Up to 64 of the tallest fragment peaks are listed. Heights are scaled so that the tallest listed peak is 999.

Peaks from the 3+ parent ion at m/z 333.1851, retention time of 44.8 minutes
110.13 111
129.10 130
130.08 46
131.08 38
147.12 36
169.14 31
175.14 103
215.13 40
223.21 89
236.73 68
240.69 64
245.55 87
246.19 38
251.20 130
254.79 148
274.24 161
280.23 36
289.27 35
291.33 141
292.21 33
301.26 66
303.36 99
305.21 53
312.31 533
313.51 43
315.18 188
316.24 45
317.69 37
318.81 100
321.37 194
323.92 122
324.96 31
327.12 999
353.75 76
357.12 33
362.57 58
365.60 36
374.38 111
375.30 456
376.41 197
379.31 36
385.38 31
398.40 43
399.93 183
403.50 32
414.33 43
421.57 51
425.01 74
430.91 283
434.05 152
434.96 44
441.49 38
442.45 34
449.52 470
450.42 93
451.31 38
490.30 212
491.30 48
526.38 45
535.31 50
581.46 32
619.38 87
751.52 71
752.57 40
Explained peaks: 110.13 (immonium H), 175.14 (y1), 223.21 (a2), 245.55 (y4++ or b4-H2O++), 251.20 (b2), 254.79 (b4++), 274.24 (y2), 303.36 (b5-H2O++), 312.31 (b5++), 327.12 (prec-H2O+++), 374.38 (y6++), 375.30 (y3), 379.31 (b3), 430.91 (y7++), 490.30 (y4), 619.38 (y5)
Interpretation: HIKEDTVR
Confidence: 99%
Calculated monoisotopic mass: 996.5352 Da
Error: -1.8 ppm
Backbone bonds with an ion: 7 of 7
Source protein: Protein translocase subunit SecA 1 (secA1, Q18CN0)
Taxon: Clostridioides difficile

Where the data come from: This sample is of Clostridioides difficile 630 origin. Sample details: strain: 630Δerm; material: cells; extract: cytosolic protein fraction; medium: brain heart infusion (BHI) complex medium; time: late exponential phase; internal standard: 15N-labelled cells grown on 15N-CDCM. Proteins were subjected to digestion with trypsin. Instrument: LTQ Orbitrap Velos; fragmentation: CID. Fragment m/z values are accurate only to about 0.5.